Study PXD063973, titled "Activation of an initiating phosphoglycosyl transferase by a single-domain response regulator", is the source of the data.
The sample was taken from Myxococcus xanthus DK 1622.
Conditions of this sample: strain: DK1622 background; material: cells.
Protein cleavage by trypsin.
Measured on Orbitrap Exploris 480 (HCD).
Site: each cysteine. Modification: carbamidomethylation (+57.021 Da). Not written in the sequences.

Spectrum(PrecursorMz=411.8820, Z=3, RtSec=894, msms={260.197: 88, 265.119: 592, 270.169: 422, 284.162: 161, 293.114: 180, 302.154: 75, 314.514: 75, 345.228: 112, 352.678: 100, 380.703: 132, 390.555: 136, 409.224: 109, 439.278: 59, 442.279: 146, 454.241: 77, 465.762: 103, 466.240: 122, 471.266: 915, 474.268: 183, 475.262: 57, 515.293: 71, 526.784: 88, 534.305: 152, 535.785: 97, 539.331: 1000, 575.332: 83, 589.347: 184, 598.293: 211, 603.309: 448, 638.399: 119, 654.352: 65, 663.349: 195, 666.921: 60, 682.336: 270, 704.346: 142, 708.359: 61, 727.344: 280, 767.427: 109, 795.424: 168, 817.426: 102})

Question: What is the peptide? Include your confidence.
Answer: GM(ox)VLITHYQR
Probability correct: 85%

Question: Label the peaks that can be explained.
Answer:
mz,ion
466.240,y3
603.309,y4
302.154,y4++
704.346,y5
352.678,y5++
817.426,y6
409.224,y6++
465.762,y7++
515.293,y8++
390.555,prec-CH4SO+++
Probable co-eluting peptide: SPVPPAVR [z=2] - b3 284.162, y3 345.228, y4 442.279, y5 539.331, y6 638.399